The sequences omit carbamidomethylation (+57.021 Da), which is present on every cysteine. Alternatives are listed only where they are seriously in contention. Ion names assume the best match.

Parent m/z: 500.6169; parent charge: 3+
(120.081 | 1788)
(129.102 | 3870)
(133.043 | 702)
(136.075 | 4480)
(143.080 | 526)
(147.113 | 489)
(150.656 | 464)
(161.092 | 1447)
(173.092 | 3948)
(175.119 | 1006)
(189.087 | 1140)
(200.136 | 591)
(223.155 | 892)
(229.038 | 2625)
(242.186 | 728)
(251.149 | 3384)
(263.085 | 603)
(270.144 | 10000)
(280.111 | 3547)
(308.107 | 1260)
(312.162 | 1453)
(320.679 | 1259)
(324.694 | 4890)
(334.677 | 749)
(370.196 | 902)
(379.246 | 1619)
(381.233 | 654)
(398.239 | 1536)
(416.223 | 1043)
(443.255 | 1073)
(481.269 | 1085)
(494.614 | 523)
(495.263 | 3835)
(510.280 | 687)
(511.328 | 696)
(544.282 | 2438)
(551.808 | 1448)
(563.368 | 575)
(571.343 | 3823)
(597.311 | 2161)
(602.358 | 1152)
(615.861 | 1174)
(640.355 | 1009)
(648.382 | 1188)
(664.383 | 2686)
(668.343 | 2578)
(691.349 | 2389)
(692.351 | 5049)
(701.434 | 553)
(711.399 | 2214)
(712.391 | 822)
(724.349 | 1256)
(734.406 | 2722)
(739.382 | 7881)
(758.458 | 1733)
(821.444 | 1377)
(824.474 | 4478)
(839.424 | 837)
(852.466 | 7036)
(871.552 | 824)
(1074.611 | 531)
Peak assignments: 173.092 is y2; 270.144 is y3; 398.239 is y4; 511.328 is y5; 648.382 is y6; 324.694 is y6^2; 381.233 is y7^2; 143.080 is b2; 510.280 is b5; 597.311 is b6; 668.343 is b7; 334.677 is b7^2; 739.382 is b8; 370.196 is b8^2; 852.466 is b9; 495.263 is b10^2; 551.808 is b11^2; 615.861 is b12^2; 664.383 is b13^2; 640.355 is a7; 824.474 is a9; 494.614 is precursor-H2O^3; 223.155 is int(IH-CO); 242.186 is int(LK); 251.149 is int(IH); 379.246 is int(HLK)
First choice: AARPNSAAIHLKPPG
Estimated confidence: confident, 99%
Also possible: none in contention
Mods: none | Formula: C66H110N22O18 | Calculated mass: 1498.8368 Da | Error: -5.3 ppm | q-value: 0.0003 | From protein: PHD finger protein 24 (PHF24, Q9UPV7) | Cleavage: one end was not made by the enzyme | Residues whose order the peaks leave open: R3-N5, P14-G15

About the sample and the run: Material from Homo sapiens was analysed. Sample conditions: material: frontal cortex; clinical group: Alzheimer's disease. Peptides were produced with trypsin as the protease. Instrument: Orbitrap Eclipse, HCD.